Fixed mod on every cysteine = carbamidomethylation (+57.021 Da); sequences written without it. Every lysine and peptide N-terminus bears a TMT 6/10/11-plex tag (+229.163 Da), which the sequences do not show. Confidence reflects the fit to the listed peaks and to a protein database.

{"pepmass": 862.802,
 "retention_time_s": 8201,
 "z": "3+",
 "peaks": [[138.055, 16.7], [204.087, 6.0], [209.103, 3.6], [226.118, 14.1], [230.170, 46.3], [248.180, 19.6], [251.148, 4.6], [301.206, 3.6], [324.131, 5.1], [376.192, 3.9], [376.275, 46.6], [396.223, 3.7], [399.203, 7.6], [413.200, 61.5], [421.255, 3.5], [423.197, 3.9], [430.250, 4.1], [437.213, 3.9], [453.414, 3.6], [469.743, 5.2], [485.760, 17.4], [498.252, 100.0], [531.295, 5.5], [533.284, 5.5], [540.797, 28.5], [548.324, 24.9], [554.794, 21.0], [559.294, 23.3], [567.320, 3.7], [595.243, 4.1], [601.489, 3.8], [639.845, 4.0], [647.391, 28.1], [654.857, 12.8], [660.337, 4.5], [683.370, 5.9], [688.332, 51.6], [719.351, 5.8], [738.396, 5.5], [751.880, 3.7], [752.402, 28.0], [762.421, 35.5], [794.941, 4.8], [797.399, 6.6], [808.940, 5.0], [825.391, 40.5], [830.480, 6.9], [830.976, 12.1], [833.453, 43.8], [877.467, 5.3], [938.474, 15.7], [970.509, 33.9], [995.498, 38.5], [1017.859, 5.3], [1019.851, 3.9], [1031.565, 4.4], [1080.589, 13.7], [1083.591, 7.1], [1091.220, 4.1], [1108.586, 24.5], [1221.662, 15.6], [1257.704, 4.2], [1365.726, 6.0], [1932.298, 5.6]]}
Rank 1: AEEEHLGILGPQLHADVGDK (0.99)
Modified residues: only the fixed ones
Calculated mass: 2585.3855 Da
Protein match: Ceruloplasmin (CP, P00450)
Protein positions: 800-819
Taxon: Homo sapiens
Annotated peaks:
209.103 internal HA
226.118 internal PQ
230.170 tag ion
251.148 internal HL
301.206 b1+
324.131 internal HAD
376.275 y1+
396.223 internal LGPQ
413.200 b5++
421.255 internal HLGI
423.197 internal HADV
430.250 b2+
437.213 internal EHLG
469.743 b6++
485.760 y7++
498.252 b7++
531.295 a3+
548.324 y3+
554.794 b8++
559.294 b3+
639.845 b10++
647.391 y4+
654.857 y10++
660.337 a4+
683.370 y11++
688.332 b4+
752.402 b12++
762.421 y5+
797.399 a5+
808.940 b13++
825.391 b5+
833.453 y6+
877.467 b14++
938.474 b6+
970.509 y7+
995.498 b7+
1080.589 a8+
1083.591 y8+
1108.586 b8+
1221.662 b9+
1365.726 y11+

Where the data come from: The sample comes from Homo sapiens. Recorded for this sample: material: lung tissue; clinical group: never-smoker lung adenocarcinoma without EGFR or ALK alteration; extract: tryptic peptides, high-pH reversed-phase fraction, global proteome; fraction: 21. Protease: trypsin. Instrument and fragmentation method: Q Exactive, HCD.